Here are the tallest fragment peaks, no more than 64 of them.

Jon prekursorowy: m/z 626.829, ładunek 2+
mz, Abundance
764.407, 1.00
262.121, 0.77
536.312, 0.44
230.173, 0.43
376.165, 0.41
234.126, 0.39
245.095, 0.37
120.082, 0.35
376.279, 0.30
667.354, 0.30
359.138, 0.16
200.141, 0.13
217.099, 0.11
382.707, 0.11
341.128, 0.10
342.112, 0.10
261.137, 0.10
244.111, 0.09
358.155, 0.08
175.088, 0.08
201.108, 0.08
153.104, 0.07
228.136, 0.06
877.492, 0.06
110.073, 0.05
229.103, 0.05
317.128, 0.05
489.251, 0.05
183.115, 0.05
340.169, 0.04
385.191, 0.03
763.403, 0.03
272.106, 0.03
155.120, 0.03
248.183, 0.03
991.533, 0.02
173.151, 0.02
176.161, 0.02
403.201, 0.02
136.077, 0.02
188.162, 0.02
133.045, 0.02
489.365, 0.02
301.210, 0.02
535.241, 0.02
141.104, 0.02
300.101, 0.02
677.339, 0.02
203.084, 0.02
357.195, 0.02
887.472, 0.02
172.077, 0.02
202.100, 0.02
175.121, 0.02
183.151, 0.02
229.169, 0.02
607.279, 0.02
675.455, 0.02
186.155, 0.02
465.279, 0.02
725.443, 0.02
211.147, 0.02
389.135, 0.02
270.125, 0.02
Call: NFNLPMC[Carbamidomethyl]K[TMT6plex], 0.99
Modified residues: carbamidomethylation on C7 and a TMT 6/10/11-plex tag on K8
Formula: C52[13C]4H90N13[15N]O14S2
Share of listed intensity explained: 81%
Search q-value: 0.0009
Protein match: Succinyl-CoA:3-ketoacid coenzyme A transferase 1, mitochondrial (Oxct1, Q9D0K2)
Protein positions: 229-236
Measured neutral mass: 1251.643 Da
Residues whose order the peaks leave open: N1-F2
Explained peaks: 120.082 [imm(F)]; 133.045 [imm(C(cam))]; 183.151 [internal LP-CO]; 200.141 [internal NL-CO]; 201.108 [internal PM-CO]; 211.147 [internal LP]; 228.136 [internal NL]; 229.103 [internal PM]; 230.173 [intact tag]; 234.126 [a2]; 244.111 [b2-H2O]; 245.095 [b2-NH3]; 262.121 [b2]; 358.155 [b3-H2O]; 359.138 [b3-NH3]; 376.165 [b3]; 376.279 [y1]; 382.707 [y4 2+]; 389.135 [internal PMC[Carbamidomethyl]]; 489.251 [b4]; 536.312 [y2]; 667.354 [y3]; 764.407 [y4]; 877.492 [y5]; 991.533 [y6]

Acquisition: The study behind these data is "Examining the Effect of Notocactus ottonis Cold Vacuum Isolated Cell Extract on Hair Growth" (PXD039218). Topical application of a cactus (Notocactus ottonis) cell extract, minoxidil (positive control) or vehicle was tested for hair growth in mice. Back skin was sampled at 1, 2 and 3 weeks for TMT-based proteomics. Recorded for this sample: organism: Mus musculus; material: skin; treatment: vehicle (propylene glycol, ethanol, water); time: 1 week; fraction: 4. The enzyme used for digestion was trypsin. How were the spectra acquired? On Q Exactive, using HCD.